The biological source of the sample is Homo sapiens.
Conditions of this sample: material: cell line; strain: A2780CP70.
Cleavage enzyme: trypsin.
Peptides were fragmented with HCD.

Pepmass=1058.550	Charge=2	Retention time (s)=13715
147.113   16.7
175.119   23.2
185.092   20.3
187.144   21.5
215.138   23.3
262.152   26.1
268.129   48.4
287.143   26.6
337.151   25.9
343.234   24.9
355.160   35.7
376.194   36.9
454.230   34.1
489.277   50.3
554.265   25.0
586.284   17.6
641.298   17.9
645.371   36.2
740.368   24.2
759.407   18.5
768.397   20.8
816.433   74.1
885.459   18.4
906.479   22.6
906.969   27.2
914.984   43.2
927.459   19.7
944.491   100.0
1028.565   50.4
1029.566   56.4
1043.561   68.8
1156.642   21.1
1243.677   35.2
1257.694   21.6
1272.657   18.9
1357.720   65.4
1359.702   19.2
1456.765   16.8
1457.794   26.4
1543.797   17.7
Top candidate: (carb)-MLPSTSVNSLVQGNGVLNSR [secure]
PTMs: carbamylation on the N-terminus
Elemental formula: C87H150N28O31S
Explained intensity: 52%
Bond coverage: 13 of 19
Protein match: Protein unc-50 homolog (UNC50, Q53HI1)
Protein positions: 1-20
Measured neutral mass: 2115.085 Da
Order taken from the database: M1-L2, P3-V7, G15-V16
Fragment ions: {"175.12": "y1", "185.09": "internal PS", "262.15": "y2", "376.19": "y3", "489.28": "y4", "586.28": "internal PSTSVN", "645.37": "y6", "759.41": "y7", "816.43": "y8", "906.48": "y18-17^2", "914.98": "y18^2", "927.46": "y9-17", "944.49": "y9", "1043.56": "y10", "1156.64": "y11", "1243.68": "y12", "1357.72": "y13"}